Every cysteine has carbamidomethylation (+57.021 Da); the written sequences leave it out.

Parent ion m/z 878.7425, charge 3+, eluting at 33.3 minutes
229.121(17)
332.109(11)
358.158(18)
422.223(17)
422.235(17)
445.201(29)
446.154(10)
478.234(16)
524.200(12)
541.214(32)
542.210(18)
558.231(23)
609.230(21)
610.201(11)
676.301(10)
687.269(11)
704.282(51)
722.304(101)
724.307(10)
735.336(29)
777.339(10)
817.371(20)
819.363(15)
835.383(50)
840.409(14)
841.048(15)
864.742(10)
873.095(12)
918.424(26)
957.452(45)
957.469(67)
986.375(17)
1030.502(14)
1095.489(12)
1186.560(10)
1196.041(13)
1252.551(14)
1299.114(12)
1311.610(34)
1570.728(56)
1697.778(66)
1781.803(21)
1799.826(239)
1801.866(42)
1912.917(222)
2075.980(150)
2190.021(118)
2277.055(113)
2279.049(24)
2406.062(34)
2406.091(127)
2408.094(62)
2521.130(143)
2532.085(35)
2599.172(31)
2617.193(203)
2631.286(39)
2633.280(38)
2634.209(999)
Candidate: IDESNYITQTGTGSHSNMYISTSK
Confidence: 99%
Runners-up: none in contention
PTMs: none
Theoretical neutral mass: 2633.1915 Da
Precursor mass error: +5.4 ppm
Matched intensity: 74%
Precursor neutral mass: 2633.206 Da
Residues the ladder does not order: T8-Q9, G11-T12, G13-H15, S16-I20, S21-K24
Labelled peaks:
422.223 → y4
1030.502 → y9
1311.610 → y12
735.336 → y14²⁺
1570.728 → y15
1799.826 → y17
1912.917 → y18
2075.980 → y19
2190.021 → y20
2277.055 → y21
2406.091 → y22
2521.130 → y23
841.048 → y23³⁺
229.121 → b2
358.158 → b3
445.201 → b4
722.304 → b6
835.383 → b7
777.339 → y15-NH3²⁺
1781.803 → y17-H2O
1252.551 → y23-NH3²⁺
542.210 → b5-NH3
704.282 → b6-H2O
817.371 → b7-H2O
918.424 → b8-H2O
2634.209 → precursor
332.109 → int. DES
446.154 → int. DESN
478.234 → int. SNYI

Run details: The specimen is from Chryseobacterium nematophagum. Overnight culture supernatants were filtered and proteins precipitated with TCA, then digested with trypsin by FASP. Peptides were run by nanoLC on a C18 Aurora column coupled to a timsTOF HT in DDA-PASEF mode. Experimental condition: material: culture supernatant (secreted proteins); genotype: wild type; time: overnight culture; extract: TCA precipitation. The enzyme used for digestion was trypsin. MS used: timsTOF HT.